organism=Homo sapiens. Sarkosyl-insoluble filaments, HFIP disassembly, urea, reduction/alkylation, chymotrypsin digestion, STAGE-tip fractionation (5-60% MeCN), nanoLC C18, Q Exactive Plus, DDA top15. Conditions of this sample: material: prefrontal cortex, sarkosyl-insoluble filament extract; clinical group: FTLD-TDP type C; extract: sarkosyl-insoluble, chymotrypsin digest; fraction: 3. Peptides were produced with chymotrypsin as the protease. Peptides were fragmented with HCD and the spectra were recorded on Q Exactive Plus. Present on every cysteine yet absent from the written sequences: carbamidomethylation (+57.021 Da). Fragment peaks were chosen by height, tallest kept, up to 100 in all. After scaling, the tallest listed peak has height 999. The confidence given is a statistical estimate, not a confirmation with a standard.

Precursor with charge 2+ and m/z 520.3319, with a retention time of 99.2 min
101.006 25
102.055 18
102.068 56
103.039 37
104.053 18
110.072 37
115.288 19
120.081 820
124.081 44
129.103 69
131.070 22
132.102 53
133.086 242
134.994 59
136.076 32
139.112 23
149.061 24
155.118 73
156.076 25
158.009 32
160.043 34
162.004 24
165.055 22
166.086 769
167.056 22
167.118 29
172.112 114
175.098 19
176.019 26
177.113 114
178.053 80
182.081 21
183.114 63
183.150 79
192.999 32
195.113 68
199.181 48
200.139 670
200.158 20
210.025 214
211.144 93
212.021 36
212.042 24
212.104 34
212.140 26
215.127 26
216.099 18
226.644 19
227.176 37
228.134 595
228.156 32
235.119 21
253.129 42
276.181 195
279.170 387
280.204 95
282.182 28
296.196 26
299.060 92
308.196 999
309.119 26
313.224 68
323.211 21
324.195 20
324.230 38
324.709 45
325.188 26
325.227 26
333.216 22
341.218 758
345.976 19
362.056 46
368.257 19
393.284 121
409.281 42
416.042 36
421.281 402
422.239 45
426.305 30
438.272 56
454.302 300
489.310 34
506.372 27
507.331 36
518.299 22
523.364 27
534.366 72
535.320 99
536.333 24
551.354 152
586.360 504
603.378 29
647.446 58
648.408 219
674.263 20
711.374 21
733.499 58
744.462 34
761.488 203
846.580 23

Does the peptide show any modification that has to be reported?
Modifications to report: none.

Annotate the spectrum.
166.086: y1 +F; 279.170: y2 +I; 489.310: y4 +PI; 586.360: y5 +P; 228.134: b2 +NI; 341.218: b3 +L; 454.302: b4 +L; 551.354: b5 +P; 648.408: b6 +P; 761.488: b7 +I; 323.211: b3-H2O; 324.195: b3-NH3; 744.462: b7-NH3; 200.139: a2; 313.224: a3; 426.305: a4; 523.364: a5; 733.499: a7; 167.118: int PP-CO; 183.150: int LP-CO; 195.113: int PP; 199.181: int IL-CO; 211.144: int LP; 227.176: int IL; 308.196: int LPP; 324.230: int LLP; 421.281: int LLPP; 120.081: Imm-F

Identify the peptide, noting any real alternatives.
* NILLPPIIF (confidence 0.99)